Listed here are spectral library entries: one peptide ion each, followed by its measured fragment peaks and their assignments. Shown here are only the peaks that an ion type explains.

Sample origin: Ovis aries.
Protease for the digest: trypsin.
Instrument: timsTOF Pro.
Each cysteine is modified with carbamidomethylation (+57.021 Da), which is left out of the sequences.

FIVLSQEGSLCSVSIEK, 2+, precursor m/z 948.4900
m/z 233.1632 intensidad 184 "a2"
m/z 261.1622 intensidad 179 "b2"
m/z 276.1557 intensidad 137 "y2"
m/z 360.2275 intensidad 999 "b3"
m/z 473.3105 intensidad 294 "b4"
m/z 476.2724 intensidad 629 "y4"
m/z 542.3262 intensidad 100 "b5-H2O"
m/z 560.3412 intensidad 273 "b5"
m/z 575.3397 intensidad 86 "y5"
m/z 662.3727 intensidad 229 "y6"
m/z 688.4083 intensidad 122 "b6"
m/z 703.8166 intensidad 58 "y13-NH3++"
m/z 712.3495 intensidad 112 "y13++"
m/z 759.8747 intensidad 65 "y14-H2O++"
m/z 768.8762 intensidad 79 "y14++"
m/z 809.4042 intensidad 90 "y15-H2O++"
m/z 817.4589 intensidad 81 "b7"
m/z 818.4144 intensidad 160 "y15++"
m/z 822.3962 intensidad 191 "y7"
m/z 935.4821 intensidad 116 "y8"
m/z 939.9867 intensidad 95 "parent-NH3++"
m/z 1022.5109 intensidad 176 "y9"
m/z 1079.5364 intensidad 627 "y10"
m/z 1208.5854 intensidad 224 "y11"
m/z 1318.6183 intensidad 39 "y12-H2O"
m/z 1336.6411 intensidad 210 "y12"
m/z 1423.6708 intensidad 438 "y13"
m/z 1519.7440 intensidad 51 "y14-NH3"
m/z 1536.7684 intensidad 208 "y14"
Estimated probability: 0.99

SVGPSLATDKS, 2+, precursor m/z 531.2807
m/z 244.1326 intensidad 87 "b3"
m/z 450.2184 intensidad 30 "y4"
m/z 521.2636 intensidad 148 "y5"
m/z 634.3391 intensidad 184 "y6"
m/z 721.3642 intensidad 226 "y7"
m/z 875.4423 intensidad 999 "y9"
Estimated probability: 0.99